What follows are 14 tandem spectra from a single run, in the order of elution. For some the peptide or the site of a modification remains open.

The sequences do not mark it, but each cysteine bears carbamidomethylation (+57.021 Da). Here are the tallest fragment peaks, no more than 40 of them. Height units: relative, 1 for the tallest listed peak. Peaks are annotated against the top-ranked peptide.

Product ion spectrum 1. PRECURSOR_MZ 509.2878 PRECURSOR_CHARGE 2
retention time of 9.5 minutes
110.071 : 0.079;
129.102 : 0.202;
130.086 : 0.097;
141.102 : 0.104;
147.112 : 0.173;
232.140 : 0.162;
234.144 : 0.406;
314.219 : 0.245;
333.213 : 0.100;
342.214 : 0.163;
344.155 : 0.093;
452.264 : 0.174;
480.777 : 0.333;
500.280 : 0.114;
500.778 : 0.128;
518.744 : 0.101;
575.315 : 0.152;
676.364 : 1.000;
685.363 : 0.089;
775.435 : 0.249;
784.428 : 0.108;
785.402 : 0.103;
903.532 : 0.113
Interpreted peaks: y1 = 147.11, y2 = 234.14, y3 = 333.21, y5 = 575.32, y6 = 676.36, y7 = 775.44, b2 = 342.21, b5 = 685.36, b6 = 784.43, y1-H2O = 129.10, y1-NH3 = 130.09, a2 = 314.22, precursor-H2O++ = 500.28, precursor-NH3++ = 500.78, int. TNQ = 344.16
Rank 1: K(+114.04)VTNQVSK, 0.99
Mods: a diglycine remnant of ubiquitin on K1
Chemical formula: C42H76N14O15
Theoretical neutral mass: 1016.5615 Da
Intensity explained: 74%
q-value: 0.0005

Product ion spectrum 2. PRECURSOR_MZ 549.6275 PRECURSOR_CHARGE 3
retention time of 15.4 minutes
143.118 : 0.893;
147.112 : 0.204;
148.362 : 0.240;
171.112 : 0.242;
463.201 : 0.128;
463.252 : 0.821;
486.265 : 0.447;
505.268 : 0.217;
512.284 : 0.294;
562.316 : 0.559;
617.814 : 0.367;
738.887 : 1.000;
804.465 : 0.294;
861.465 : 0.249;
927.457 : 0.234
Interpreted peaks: y1 = 147.11, y4 = 463.25, y5 = 562.32, y11++ = 617.81, y12++ = 738.89, b2 = 171.11, a2 = 143.12
Rank 1: AVK(+114.04)DTEAQKVSTQK, 0.45 / AVKDTEAQK(+114.04)VSTQK, 0.45

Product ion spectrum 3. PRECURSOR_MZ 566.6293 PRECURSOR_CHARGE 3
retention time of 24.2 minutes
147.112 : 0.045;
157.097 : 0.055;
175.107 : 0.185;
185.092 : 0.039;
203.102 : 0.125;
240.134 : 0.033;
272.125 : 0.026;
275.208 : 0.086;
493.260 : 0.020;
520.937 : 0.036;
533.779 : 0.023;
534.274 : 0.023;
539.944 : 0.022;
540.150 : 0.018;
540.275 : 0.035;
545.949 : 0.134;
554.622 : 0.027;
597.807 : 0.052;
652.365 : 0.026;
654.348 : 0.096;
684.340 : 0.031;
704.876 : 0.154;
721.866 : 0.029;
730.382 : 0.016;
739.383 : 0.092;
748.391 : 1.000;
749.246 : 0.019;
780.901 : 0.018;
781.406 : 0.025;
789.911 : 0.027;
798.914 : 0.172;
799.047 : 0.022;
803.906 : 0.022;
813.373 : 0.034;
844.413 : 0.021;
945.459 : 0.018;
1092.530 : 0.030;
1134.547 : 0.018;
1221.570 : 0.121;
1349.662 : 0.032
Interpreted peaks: y1 = 147.11, y2 = 275.21, y5 = 652.37, y6 = 781.41, y8++ = 533.78, y9++ = 597.81, y10++ = 654.35, y11++ = 704.88, y12++ = 748.39, y13++ = 798.91, b2 = 203.10, y12-H2O++ = 739.38, y13-H2O++ = 789.91, b2-H2O = 185.09, b3-H2O = 272.13, a2 = 175.11
Rank 1: TTSTLQREETFEKK, 0.99
Mods: none
Chemical formula: C72H120N20O27
Theoretical neutral mass: 1696.8632 Da
Intensity explained: 72%
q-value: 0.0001

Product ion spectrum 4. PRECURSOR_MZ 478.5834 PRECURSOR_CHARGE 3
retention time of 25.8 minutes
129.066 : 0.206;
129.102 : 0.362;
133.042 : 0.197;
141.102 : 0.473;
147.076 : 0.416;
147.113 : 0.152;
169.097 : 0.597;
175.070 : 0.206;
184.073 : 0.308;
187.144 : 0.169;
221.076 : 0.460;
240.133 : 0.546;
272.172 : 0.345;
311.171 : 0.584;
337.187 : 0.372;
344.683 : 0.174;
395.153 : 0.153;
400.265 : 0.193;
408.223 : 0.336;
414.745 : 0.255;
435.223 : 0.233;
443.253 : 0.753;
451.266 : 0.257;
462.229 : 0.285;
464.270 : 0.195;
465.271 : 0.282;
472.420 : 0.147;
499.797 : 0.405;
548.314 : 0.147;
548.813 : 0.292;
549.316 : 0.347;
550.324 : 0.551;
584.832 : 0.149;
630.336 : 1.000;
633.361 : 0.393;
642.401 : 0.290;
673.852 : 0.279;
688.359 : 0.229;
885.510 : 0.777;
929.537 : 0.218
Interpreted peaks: y2 = 272.17, y3 = 400.27, y4 = 642.40, y5++ = 414.75, y6 = 885.51, y6++ = 443.25, y7++ = 499.80, y8++ = 550.32, y9++ = 630.34, y10++ = 673.85, b2 = 175.07, a2 = 147.08, Imm-C(cam) = 133.04
Rank 1: SSCTIGWK(+114.04)KPR, 0.98
Mods: a diglycine remnant of ubiquitin on K8
Chemical formula: C61H100N20O18S
Theoretical neutral mass: 1432.7245 Da
Intensity explained: 41%
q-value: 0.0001

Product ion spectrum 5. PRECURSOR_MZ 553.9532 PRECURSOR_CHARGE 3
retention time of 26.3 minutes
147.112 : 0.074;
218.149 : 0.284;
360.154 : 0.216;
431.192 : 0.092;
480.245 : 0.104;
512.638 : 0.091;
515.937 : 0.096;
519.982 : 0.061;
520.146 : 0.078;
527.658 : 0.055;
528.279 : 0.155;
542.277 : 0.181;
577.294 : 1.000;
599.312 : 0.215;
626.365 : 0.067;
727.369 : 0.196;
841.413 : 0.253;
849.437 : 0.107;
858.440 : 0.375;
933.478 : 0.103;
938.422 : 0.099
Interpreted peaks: y1 = 147.11, y2 = 218.15, y4 = 480.25, y5 = 577.29, y7 = 933.48, b4 = 528.28, b5 = 599.31, b6 = 727.37, b7 = 841.41, b8++ = 542.28, int. PFD = 360.15, int. PFDA = 431.19
Rank 1: ERIEAQNK(+114.04)PFDAK, 0.99
Mods: a diglycine remnant of ubiquitin on K8
Chemical formula: C71H114N22O24
Theoretical neutral mass: 1658.8376 Da
Intensity explained: 74%
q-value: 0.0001

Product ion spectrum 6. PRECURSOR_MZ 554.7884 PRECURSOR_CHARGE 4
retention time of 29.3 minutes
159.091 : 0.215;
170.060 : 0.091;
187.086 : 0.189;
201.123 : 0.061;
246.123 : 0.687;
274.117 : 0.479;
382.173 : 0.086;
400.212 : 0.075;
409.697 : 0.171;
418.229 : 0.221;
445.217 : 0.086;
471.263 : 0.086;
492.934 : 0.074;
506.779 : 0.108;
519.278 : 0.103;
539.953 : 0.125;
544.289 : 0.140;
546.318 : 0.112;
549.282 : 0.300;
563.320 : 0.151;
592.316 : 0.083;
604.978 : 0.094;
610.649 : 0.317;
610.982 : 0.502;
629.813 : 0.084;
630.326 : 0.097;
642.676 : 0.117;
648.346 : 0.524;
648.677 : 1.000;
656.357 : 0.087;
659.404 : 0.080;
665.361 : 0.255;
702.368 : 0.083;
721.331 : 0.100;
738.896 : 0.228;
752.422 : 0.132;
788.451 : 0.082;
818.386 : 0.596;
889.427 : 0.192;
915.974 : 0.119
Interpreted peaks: y5 = 519.28, y7 = 721.33, y8 = 818.39, y8++ = 409.70, y9 = 889.43, y9++ = 445.22, y13++ = 629.81, y17+++ = 610.65, y18+++ = 648.35, b2 = 274.12, b16+++ = 604.98, a2 = 246.12, int. LS = 201.12, Imm-W = 159.09, y17+++ isotope = 610.98, y18+++ isotope = 648.68
Rank 1: SWLSK(+114.04)NKGPSKAPSDDGSLK, 0.45 / SWLSKNK(+114.04)GPSKAPSDDGSLK, 0.30 / SWLSKNKGPSK(+114.04)APSDDGSLK, 0.10

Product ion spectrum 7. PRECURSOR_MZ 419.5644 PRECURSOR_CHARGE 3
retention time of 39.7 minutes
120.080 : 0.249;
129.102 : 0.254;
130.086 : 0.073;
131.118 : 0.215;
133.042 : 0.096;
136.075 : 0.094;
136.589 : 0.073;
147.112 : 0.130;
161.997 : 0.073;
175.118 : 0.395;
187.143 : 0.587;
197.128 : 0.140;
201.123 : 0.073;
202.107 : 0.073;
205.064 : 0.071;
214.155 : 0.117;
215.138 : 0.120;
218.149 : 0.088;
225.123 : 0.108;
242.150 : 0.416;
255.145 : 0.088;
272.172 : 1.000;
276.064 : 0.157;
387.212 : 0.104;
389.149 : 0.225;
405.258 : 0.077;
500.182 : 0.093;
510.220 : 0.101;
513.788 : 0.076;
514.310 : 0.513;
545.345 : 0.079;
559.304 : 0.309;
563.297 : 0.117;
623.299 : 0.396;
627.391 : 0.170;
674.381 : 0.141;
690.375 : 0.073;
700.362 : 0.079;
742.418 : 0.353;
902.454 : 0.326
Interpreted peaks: y1 = 175.12, y2 = 272.17, y2++ = 136.59, y3 = 514.31, y4 = 627.39, y5 = 742.42, y6 = 902.45, b2 = 242.15, y2-NH3 = 255.15, y8-H2O++ = 563.30, b2-NH3 = 225.12, a2 = 214.16, int. CD = 276.06, int. ICD = 389.15, Imm-C(cam) = 133.04
Rank 1: LQICDIK(+114.04)PR, 0.99
Mods: a diglycine remnant of ubiquitin on K7
Chemical formula: C53H93N17O16S
Theoretical neutral mass: 1255.6707 Da
Intensity explained: 52%
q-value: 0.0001

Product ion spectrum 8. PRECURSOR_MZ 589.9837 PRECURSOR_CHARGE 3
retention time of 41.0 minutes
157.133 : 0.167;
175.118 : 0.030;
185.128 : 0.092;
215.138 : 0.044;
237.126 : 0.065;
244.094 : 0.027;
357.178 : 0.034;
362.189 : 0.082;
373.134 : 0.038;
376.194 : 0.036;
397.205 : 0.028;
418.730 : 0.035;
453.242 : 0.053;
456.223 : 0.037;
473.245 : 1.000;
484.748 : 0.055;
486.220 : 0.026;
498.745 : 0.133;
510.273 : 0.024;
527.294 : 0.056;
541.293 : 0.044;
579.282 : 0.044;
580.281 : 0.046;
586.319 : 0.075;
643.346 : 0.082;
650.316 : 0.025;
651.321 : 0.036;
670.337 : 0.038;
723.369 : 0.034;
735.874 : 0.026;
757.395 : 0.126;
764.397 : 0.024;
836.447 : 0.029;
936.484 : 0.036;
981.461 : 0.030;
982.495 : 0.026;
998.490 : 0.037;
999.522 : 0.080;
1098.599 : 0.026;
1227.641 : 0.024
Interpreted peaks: y1 = 175.12, y3 = 376.19, y4 = 473.25, y4++ = 237.13, y6 = 643.35, y7 = 757.40, y8 = 999.52, y9 = 1098.60, y10 = 1227.64, y12++ = 735.87, b2 = 185.13, b5 = 541.29, b6 = 670.34, y4-NH3 = 456.22, y8-NH3 = 982.50, a2 = 157.13, int. DQ = 244.09, int. IDQ = 357.18, int. DQE = 373.13, int. IDQE = 486.22, int. K(+114.04)NGI = 527.29
Rank 1: ALIDQEVK(+114.04)NGIPSNR, 0.99
Mods: a diglycine remnant of ubiquitin on K8
Chemical formula: C74H126N24O26
Theoretical neutral mass: 1766.9275 Da
Intensity explained: 71%
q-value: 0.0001

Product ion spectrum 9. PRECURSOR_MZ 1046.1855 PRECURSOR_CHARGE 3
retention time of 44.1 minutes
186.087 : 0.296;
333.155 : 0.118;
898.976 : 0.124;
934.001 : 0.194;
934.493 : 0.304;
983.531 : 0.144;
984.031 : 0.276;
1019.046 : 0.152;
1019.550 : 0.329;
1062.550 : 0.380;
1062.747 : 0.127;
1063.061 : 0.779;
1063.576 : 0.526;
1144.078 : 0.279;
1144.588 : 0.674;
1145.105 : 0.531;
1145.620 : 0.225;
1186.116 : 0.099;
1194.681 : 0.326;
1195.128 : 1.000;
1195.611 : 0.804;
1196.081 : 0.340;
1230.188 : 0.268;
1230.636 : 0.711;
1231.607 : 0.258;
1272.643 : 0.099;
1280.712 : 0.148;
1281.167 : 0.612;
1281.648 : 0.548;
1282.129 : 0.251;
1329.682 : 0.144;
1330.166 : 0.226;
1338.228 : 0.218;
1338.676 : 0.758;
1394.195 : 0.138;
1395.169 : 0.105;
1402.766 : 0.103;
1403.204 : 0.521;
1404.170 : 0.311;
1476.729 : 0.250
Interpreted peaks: y18++ = 934.00, y19++ = 983.53, y20++ = 1019.05, y21++ = 1062.55, y22++ = 1144.08, b2 = 186.09, b3 = 333.16, y23-NH3++ = 1186.12, y26-NH3++ = 1329.68, y27-NH3++ = 1394.20, b28-NH3++ = 1395.17, y19++ isotope = 984.03, y20++ isotope = 1019.55, y21++ isotope = 1063.06, y22++ isotope = 1144.59
Rank 1: ANFEDTATYSAVATNSHGQVSTNAAVVVRR, 0.60

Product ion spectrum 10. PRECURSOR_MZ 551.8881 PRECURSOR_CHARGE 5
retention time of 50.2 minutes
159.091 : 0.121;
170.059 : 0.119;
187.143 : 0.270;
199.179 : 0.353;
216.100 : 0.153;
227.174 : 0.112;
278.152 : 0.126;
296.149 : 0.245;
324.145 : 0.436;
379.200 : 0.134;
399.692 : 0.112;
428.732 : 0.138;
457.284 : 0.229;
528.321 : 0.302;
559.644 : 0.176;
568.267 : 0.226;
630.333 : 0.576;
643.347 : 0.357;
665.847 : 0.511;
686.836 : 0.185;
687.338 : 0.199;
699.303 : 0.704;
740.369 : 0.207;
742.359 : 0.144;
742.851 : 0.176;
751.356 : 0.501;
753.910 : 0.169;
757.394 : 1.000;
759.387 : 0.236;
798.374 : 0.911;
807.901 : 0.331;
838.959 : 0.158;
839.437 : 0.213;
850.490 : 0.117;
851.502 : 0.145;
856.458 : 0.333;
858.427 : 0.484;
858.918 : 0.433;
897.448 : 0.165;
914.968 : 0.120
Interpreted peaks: y2 = 278.15, y11++ = 686.84, y12++ = 751.36, y13++ = 807.90, y14++ = 858.43, y15++ = 914.97, b2 = 227.17, y12-H2O++ = 742.36, y12-NH3++ = 742.85, a2 = 199.18, y11++ isotope = 687.34
Rank 1: LLQNSEK(+114.04)ITIENTEHYTHLVMK, 0.90
Mods: a diglycine remnant of ubiquitin on K7
Chemical formula: C120H195N33O39S
Theoretical neutral mass: 2754.4011 Da
Intensity explained: 23%
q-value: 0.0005
Probably co-isolated: HWPFMVVNDAGRPK (3+), giving b2 = 324.15, y4 = 457.28, y5 = 528.32, b4 = 568.27, y6 = 643.35, b5 = 699.30, y7 = 757.39, b6 = 798.37, y8 = 856.46, b7 = 897.45

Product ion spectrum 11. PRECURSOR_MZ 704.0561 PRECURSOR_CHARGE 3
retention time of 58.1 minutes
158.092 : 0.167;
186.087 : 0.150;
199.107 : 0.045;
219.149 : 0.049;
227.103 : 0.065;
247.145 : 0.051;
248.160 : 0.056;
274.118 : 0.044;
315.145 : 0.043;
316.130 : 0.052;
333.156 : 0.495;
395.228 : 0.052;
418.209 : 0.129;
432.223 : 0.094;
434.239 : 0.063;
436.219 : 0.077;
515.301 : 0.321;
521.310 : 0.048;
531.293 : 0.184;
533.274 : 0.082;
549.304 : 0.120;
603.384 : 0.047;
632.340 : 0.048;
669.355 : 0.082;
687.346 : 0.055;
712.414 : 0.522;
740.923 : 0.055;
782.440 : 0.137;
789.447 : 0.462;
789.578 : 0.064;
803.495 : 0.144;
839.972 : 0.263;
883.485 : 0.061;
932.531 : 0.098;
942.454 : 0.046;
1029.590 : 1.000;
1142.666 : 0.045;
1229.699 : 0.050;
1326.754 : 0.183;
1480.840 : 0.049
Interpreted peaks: y2 = 248.16, y4 = 603.38, y6 = 803.50, y7 = 932.53, y8 = 1029.59, y8++ = 515.30, y9 = 1142.67, y10 = 1229.70, y11 = 1326.75, y12++ = 712.41, y13 = 1480.84, y13++ = 740.92, y14++ = 789.45, y15++ = 839.97, b2 = 186.09, b3 = 333.16, b4 = 432.22, b5 = 533.27, b7 = 687.35, b3-H2O = 315.15, b3-NH3 = 316.13, a2 = 158.09, int. TP = 199.11, int. FV-CO = 219.15, int. PE = 227.10, int. FV = 247.15, int. PPSI = 395.23, int. PGPPS = 436.22, int. PGPPSI = 549.30, int. PEVTK(+114.04) = 669.36, int. PEVTK(+114.04)I = 782.44
Rank 1: NAFVTPGPPSIPEVTK(+114.04)ITK, 0.98
Mods: a diglycine remnant of ubiquitin on K16
Chemical formula: C96H156N24O29
Theoretical neutral mass: 2109.1470 Da
Intensity explained: 88%
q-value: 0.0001

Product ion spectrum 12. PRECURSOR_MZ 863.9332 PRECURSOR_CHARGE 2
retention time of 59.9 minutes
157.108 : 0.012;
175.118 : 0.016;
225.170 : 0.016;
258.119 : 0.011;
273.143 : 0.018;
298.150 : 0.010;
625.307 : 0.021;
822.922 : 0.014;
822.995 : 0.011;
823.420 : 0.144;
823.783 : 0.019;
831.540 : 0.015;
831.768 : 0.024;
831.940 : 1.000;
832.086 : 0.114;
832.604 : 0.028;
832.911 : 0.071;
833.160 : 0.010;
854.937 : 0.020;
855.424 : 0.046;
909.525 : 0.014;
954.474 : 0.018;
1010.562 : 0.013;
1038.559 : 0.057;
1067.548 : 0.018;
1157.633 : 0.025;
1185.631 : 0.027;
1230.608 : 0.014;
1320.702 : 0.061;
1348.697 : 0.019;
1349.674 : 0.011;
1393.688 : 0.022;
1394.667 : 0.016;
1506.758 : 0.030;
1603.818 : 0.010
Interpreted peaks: y1 = 175.12, b7 = 909.53, b8 = 1038.56, b9 = 1185.63, b10 = 1348.70, y1-H2O = 157.11, y5-CH4SO = 625.31, y8-CH4SO = 954.47, y9-CH4SO = 1067.55, y11-CH4SO = 1393.69, y12-CH4SO = 1506.76, a8 = 1010.56, a9 = 1157.63, a10 = 1320.70, precursor-CH4SO++ = 831.94, precursor-H2O++ = 854.94, precursor-NH3++ = 855.42
Rank 1: RIYYLSLEFYM(+15.99)GR, 0.90
Mods: oxidation on M11
Chemical formula: C81H119N19O21S
Theoretical neutral mass: 1725.8549 Da
Intensity explained: 72%
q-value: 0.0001

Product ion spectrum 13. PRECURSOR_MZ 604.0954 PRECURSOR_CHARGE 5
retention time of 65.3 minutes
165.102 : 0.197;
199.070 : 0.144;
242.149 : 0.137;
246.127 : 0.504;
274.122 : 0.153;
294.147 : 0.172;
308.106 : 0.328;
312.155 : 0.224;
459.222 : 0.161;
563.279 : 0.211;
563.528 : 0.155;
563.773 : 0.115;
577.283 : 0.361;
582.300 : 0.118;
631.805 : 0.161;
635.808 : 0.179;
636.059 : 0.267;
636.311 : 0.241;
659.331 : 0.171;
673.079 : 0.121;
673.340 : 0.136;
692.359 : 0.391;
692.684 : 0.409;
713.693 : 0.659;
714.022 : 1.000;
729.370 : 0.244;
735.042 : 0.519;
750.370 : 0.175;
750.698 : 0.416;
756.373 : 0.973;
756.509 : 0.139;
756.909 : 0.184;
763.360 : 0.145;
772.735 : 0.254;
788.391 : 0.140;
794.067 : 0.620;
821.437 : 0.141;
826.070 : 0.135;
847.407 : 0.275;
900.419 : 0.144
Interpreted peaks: y2 = 294.15, y4 = 577.28, y5 = 763.36, y6 = 900.42, y15+++ = 659.33, y16+++ = 713.69, y17+++ = 756.37, y18+++ = 794.07, y19+++ = 847.41, b2-H2O = 199.07, b3-H2O = 312.16, b4-H2O = 459.22, y16+++ isotope = 714.02
Rank 1: ESIFCIQYNVRAFM(+15.99)NVKHWPWM(+15.99)K, 0.90
Mods: oxidation on M14 and oxidation on M22
Chemical formula: C139H202N36O34S3
Theoretical neutral mass: 3015.4346 Da
Intensity explained: 45%
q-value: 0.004

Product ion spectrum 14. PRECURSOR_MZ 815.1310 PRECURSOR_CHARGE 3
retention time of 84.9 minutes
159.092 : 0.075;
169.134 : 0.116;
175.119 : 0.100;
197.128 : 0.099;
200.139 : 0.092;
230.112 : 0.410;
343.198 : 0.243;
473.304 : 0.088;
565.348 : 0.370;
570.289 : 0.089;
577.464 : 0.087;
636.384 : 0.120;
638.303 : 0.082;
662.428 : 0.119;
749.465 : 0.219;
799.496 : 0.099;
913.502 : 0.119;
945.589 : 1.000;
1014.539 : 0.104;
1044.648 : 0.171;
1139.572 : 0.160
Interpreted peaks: y5 = 565.35, y6 = 636.38, y7 = 749.47, y9 = 945.59, y9++ = 473.30, y10 = 1044.65, b2 = 230.11, b3 = 343.20, b10 = 1139.57, int. VP-CO = 169.13, int. VP = 197.13
Rank 1: TQLVSYIYNGFLVPVLAPALHK, 0.90
Mods: none
Chemical formula: C118H183N27O29
Theoretical neutral mass: 2442.3675 Da
Intensity explained: 76%
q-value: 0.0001

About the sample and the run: Taxonomy: Mus musculus. Conditions of this sample: material: tibialis anterior muscle (pooled); extract: diGly (K-ε-GG) ubiquitin remnant peptide enrichment. The proteins were cleaved with trypsin. The mass spectrometer used was Orbitrap Fusion Lumos, with HCD as the fragmentation method.